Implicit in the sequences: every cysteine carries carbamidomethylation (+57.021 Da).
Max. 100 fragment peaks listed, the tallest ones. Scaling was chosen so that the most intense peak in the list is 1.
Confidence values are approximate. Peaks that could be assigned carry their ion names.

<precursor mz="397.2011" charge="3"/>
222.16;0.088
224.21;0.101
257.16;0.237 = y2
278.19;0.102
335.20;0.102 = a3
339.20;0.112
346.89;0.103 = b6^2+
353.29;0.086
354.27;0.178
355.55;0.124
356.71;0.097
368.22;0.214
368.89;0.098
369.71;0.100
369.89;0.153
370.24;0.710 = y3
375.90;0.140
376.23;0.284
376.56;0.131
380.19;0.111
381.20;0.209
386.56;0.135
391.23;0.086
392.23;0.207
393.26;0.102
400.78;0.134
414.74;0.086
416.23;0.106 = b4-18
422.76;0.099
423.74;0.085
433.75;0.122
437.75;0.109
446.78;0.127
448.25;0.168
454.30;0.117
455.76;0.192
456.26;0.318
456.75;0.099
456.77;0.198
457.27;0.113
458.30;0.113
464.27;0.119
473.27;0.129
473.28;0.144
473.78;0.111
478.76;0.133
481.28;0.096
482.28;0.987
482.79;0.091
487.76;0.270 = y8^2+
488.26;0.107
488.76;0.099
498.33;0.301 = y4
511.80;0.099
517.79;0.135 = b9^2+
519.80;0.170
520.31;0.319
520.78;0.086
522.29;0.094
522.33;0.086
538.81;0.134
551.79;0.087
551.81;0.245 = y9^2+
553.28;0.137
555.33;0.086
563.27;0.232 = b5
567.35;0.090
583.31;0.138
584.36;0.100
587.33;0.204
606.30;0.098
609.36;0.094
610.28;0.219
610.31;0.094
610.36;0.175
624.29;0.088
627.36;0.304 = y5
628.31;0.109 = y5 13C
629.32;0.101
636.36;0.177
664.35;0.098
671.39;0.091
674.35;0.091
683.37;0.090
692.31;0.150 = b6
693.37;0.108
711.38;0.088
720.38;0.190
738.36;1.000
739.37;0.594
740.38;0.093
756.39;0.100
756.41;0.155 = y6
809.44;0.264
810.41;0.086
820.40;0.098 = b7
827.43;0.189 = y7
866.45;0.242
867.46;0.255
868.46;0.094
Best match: SKM[+15.9949]AEEKLTH
Conf.: 99%
Modified residues: oxidation on M3
Intensity explained: 21%
Bonds covered: 9 of 9
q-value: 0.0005
Protein match: Stathmin (STMN1, P16949)
Taxon: Homo sapiens
Observed mass: 1188.581 Da
Order not shown by the fragments: none

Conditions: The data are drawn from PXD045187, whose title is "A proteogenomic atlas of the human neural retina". Sample: Homo sapiens. Recorded for this sample: material: neural retina; clinical group: healthy (no visual impairment). Enzyme used for proteolysis: chymotrypsin. MS/MS acquired on timsTOF Pro 2. Fragment m/z values are accurate only to about 0.5.